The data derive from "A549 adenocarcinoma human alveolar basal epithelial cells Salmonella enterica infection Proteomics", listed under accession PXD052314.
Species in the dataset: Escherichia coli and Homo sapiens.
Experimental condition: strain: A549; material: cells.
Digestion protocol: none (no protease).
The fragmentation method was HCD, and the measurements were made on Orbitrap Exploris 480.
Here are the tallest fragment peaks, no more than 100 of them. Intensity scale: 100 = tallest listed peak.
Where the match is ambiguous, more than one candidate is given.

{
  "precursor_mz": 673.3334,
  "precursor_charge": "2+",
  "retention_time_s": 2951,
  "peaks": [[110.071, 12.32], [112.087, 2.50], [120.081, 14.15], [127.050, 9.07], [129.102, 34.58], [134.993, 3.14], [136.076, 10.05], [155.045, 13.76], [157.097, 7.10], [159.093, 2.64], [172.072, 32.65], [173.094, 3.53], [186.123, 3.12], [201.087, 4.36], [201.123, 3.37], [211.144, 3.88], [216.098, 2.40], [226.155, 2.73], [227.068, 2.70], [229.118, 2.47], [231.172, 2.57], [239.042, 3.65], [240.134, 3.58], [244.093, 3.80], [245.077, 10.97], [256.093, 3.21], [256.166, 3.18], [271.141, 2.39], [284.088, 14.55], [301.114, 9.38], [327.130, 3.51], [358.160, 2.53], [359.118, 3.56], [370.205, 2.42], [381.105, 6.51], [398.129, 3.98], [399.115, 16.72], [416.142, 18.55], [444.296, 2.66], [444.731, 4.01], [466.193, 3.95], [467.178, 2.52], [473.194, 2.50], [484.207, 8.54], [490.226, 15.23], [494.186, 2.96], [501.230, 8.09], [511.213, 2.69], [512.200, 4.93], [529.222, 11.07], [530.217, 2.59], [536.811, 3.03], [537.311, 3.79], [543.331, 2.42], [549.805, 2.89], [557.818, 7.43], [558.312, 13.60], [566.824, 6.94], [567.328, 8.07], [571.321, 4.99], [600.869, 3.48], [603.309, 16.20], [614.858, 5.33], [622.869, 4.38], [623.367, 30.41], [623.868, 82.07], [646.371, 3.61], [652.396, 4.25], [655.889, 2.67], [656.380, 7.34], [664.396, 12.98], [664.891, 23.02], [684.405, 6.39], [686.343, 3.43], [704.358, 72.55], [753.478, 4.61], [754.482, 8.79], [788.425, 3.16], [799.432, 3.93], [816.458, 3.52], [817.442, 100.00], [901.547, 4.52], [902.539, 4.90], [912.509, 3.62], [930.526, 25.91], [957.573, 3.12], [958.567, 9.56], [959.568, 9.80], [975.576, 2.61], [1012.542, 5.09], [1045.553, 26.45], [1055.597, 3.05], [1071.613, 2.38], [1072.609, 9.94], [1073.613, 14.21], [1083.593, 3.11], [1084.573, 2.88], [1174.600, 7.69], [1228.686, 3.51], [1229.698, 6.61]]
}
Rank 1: GNEDIITLRAED
Estimated confidence: very strong
Mods: none
Formula: C55H92N16O23
Intensity explained: 47%
Bond coverage: 8 of 11
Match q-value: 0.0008
Protein match: Proliferating cell nuclear antigen (PCNA, P12004)
Precursor neutral mass: 1344.652 Da
Explained peaks:
- y4, 490.23
- y5, 603.31
- y6, 704.36
- y7, 817.44
- y8, 930.53
- y9, 1045.55
- y10, 1174.60
- b2, 172.07
- b3, 301.11
- b4, 416.14
- b5, 529.22
- b9, 1012.54
- y2-H2O, 245.08
- y6-H2O, 686.34
- y7-H2O, 799.43
- y8-H2O, 912.51
- b2-NH3, 155.05
- b3-NH3, 284.09
- b4-H2O, 398.13
- b4-NH3, 399.12
- b5-H2O, 511.21
- b5-NH3, 512.20
- a5, 501.23
- int AE-CO, 173.09
- int AE, 201.09
- int DI-CO, 201.12
- int NE-CO, 216.10
- int DI, 229.12
- int NE, 244.09
- int EDI, 358.16
- int NED, 359.12
- Imm-R-NH3, 112.09